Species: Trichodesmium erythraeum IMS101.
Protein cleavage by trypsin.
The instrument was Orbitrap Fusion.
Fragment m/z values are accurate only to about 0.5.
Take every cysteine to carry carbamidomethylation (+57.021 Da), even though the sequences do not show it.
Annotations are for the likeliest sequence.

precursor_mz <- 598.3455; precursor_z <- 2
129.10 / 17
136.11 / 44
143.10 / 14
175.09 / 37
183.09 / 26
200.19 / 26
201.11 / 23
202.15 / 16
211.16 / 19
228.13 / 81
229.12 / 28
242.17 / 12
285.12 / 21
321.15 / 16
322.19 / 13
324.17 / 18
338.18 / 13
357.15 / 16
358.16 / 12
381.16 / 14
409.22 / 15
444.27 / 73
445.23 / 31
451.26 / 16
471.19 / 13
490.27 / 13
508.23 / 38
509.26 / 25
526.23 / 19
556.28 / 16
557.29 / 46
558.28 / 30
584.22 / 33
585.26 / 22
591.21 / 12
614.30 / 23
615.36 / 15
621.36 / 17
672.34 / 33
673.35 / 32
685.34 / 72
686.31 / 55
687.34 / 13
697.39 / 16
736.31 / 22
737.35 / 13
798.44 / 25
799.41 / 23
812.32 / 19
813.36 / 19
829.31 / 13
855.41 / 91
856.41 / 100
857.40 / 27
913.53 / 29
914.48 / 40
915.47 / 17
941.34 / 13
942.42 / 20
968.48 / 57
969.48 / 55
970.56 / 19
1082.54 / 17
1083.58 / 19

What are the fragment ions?
* 175.09 = y1+
* 338.18 = y2+
* 451.26 = y3+
* 614.30 = y4+
* 685.34 = y5+
* 798.44 = y6+
* 855.41 = y7+
* 968.48 = y8+
* 1082.54 = y9+
* 228.13 = b2+
* 321.15 = y2-NH3+
* 211.16 = b2-NH3+
* 324.17 = b3-NH3+
* 381.16 = b4-NH3+
* 200.19 = a2+
* 136.11 = immonium Y

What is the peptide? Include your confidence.
INLGIAYIYR (prob. 0.99)

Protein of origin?
TPR repeat (Tery_2481, Q111Y5), residues 248 to 257.